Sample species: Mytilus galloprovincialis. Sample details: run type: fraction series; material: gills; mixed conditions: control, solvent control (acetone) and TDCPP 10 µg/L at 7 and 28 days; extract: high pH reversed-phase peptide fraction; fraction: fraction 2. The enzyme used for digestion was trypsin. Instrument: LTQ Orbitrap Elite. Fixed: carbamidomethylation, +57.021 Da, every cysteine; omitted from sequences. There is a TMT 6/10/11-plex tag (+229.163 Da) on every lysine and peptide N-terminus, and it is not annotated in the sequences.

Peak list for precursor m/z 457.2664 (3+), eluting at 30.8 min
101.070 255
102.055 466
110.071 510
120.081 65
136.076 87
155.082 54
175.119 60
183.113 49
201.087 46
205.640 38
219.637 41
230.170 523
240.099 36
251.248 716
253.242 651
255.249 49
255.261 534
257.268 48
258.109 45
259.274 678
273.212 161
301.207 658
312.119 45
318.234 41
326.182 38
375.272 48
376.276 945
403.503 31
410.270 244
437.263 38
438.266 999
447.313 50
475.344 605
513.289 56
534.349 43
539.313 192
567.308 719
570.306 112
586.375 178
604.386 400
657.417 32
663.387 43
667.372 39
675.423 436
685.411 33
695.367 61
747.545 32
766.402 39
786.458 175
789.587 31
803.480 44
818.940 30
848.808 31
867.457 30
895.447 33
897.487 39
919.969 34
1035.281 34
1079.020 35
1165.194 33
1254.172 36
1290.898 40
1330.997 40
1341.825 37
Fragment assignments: 101.070 imm Q; 102.055 imm E; 110.071 imm H; 201.087 int. AE; 219.637 b2²⁺; 230.170 whole tag; 240.099 int. EQ-H2O; 258.109 int. EQ; 273.212 a1; 301.207 b1; 376.276 y1; 410.270 a2; 438.266 b2; 475.344 y2; 539.313 a3; 567.308 b3; 586.375 y3-H2O; 604.386 y3; 657.417 y4-H2O; 667.372 a4; 675.423 y4; 695.367 b4; 766.402 b5; 786.458 y5-NH3; 803.480 y5; 867.457 a6; 895.447 b6
Candidate peptides:
* AHEQAEVK: 0.99
Modifications: only the fixed ones
Intensity explained: 66%
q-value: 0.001
Observed mass: 1368.777 Da